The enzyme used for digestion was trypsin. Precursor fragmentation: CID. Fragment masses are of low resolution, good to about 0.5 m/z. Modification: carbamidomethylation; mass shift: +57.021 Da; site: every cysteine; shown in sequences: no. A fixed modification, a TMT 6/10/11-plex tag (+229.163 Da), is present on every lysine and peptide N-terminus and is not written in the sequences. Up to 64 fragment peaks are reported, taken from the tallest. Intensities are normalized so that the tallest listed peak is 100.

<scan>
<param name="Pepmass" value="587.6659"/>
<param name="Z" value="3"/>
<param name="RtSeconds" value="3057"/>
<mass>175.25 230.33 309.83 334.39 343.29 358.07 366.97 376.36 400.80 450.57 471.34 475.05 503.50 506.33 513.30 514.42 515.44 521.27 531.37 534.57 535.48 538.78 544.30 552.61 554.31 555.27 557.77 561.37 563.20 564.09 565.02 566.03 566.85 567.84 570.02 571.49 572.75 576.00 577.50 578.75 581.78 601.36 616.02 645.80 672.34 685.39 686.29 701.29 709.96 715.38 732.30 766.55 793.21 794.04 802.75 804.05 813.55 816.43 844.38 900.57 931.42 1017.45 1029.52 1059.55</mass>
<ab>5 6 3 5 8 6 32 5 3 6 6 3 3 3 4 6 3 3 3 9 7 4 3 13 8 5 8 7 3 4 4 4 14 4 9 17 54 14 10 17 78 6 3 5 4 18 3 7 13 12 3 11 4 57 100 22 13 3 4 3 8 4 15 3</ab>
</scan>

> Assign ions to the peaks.
175.25 is y1; 343.29 is b1; 366.97 is y6^2; 471.34 is b2; 475.05 is y8^2; 513.30 is y4-H2O; 531.37 is y4; 538.78 is y9^2; 554.31 is b3-H2O; 572.75 is b8^2; 581.78 is parent-H2O^3; 601.36 is y5-NH3; 616.02 is b9^2; 645.80 is y11^2; 685.39 is b4; 686.29 is b4+i; 709.96 is y12^2; 732.30 is y6; 794.04 is b12^2; 813.55 is b5; 900.57 is b6; 931.42 is y8-NH3; 1029.52 is b7

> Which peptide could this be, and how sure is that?
LQTLQSENSSLRR - 99%

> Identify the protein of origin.
ARF GTPase-activating protein GIT2 (Git2, Q9JLQ2), residues 414 to 426.

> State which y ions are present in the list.
y1, y4, y6, y8, y9, y11 and y12.

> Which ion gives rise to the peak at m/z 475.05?
The signal at m/z 475.05 corresponds to y8^2, namely the last 8 residues (SENSSLRR), charge 2+.

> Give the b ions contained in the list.
b1, b2, b4, b5, b6, b7, b8, b9 and b12.